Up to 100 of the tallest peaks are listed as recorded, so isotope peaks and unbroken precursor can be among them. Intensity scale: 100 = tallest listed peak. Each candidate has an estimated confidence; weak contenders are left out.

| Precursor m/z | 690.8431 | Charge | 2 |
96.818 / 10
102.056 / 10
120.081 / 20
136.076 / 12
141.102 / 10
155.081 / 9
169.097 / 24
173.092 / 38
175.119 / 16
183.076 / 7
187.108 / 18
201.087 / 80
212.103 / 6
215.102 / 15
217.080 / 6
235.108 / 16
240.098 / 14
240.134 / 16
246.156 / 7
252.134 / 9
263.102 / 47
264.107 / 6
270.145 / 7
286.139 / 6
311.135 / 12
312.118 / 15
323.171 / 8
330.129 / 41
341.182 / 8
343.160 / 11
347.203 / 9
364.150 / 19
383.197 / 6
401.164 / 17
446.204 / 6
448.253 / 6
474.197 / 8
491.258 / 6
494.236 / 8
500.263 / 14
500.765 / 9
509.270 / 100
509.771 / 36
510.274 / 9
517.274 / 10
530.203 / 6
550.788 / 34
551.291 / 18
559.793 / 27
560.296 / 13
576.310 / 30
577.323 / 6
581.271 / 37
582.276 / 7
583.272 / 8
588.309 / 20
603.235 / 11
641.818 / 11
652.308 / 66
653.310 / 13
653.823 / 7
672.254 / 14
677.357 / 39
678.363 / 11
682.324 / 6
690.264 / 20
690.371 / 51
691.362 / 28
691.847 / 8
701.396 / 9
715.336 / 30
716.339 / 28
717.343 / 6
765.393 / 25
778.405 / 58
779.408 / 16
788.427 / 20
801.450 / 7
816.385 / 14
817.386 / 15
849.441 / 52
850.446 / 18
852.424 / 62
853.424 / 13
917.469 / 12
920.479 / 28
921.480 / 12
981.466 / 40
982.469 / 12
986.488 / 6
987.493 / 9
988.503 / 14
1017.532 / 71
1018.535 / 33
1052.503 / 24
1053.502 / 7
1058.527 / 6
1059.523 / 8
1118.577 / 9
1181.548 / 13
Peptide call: FDTPAATTGATTAR
Certainty: very strong
Theoretical neutral mass: 1379.6681 Da; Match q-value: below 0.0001
Explained peaks: 120.081 imm F, 175.119 y1, 235.108 a2, 240.134 internal PAA, 246.156 y2, 252.134 internal TPA-H2O, 263.102 b2, 264.107 b2 iso1, 270.145 internal TPA, 341.182 internal TPAA, 347.203 y3, 364.150 b3, 448.253 y4, 500.263 y11-H2O^2, 500.765 y11-H2O^2 iso1, 509.270 y11^2, 509.771 y11^2 iso1, 510.274 y11^2 iso2, 550.788 y12-H2O^2, 551.291 y12-H2O^2 iso1, 559.793 y12^2, 560.296 y12^2 iso1, 576.310 y6, 677.357 y7, 678.363 y7 iso1, 682.324 prec-NH3^2, 778.405 y8, 779.408 y8 iso1, 849.441 y9, 850.446 y9 iso1, 920.479 y10, 921.480 y10 iso1, 1017.532 y11, 1018.535 y11 iso1, 1118.577 y12
Likely co-fragmented peptide: AEEAESLASM[Oxidation]TAR [z=2] - 201.087 b2, 330.129 b3, 401.164 b4, 494.236 y4, 581.271 y5, 652.308 y6, 765.393 y7, 852.424 y8, 981.466 y9, 1052.503 y10, 1181.548 y11

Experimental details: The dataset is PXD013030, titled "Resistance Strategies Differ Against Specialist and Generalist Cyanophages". Sample conditions: organism: Synechococcus; treatment: uninfected. Protein digestion was performed with trypsin. Instrument: Q Exactive; fragmentation: HCD.